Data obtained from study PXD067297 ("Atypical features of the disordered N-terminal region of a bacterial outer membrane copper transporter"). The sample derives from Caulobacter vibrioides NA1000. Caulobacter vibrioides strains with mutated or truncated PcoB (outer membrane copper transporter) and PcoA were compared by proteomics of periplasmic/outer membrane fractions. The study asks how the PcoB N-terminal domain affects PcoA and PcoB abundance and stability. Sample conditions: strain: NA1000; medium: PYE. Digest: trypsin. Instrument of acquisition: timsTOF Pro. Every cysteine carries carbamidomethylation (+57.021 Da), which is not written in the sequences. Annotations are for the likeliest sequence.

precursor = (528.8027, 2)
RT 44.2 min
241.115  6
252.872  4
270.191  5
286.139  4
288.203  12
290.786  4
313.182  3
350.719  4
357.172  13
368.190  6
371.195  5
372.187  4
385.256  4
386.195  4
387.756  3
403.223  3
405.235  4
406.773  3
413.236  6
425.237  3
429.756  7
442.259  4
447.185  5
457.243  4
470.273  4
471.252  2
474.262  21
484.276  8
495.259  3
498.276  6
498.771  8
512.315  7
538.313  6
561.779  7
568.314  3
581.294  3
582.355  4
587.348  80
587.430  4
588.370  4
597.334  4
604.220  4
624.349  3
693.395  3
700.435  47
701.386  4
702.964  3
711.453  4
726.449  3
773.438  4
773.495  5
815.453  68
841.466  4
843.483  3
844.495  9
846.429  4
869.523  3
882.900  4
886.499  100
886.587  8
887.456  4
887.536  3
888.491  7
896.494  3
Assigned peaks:
270.19 y2-H2O
286.14 internal VAD
288.20 y2
350.72 y6++
357.17 b4
386.20 y3-NH3
403.22 y3
413.24 internal ADII
457.24 y4-NH3
474.26 y4
484.28 y9-H2O++
587.35 y5
700.44 y6
815.45 y7
886.50 y8
Top candidate: AVADIIADLR
Confidence: 0.99
Theoretical neutral mass: 1055.5975 Da
Precursor mass error: -6.3 ppm
Bonds covered: 7 of 9
Source protein: dTDP-4-dehydrorhamnose reductase (CCNA_01198, A0A0H3C6R2)
Protein's organism: Caulobacter vibrioides
Neutral mass: 1055.591 Da